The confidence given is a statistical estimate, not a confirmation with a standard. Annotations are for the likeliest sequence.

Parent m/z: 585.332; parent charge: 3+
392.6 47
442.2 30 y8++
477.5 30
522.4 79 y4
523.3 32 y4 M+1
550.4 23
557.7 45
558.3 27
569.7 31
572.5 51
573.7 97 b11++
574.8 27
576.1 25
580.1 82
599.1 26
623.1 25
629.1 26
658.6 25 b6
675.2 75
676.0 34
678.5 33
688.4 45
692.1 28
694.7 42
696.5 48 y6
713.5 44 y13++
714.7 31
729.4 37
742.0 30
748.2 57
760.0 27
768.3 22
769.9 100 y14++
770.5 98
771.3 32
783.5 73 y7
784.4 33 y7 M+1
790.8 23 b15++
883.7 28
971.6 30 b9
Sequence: SKLDLTLTVSSSPHIR (99%)
Formula: C76H132N22O25; Calculated mass: 1752.9734 Da; Matched intensity: 36%; Bonds covered: 9 of 15; Species: Eubacterium limosum; Stretches of unproven order: S1-K2, D4-T6, L7-T8, P13-I15

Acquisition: Sample: Eubacterium limosum. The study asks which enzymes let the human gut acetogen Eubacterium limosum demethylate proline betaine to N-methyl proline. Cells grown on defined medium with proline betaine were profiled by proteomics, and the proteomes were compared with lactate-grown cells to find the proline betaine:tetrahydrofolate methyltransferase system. Sample conditions: strain: ATCC 8486; material: cells; medium: defined medium with 50 mM proline betaine; treatment: growth substrate proline betaine. The peptides come from proteins digested with trypsin. Mass spectrometer: Orbitrap Fusion. Fragment tolerance: 0.5 m/z.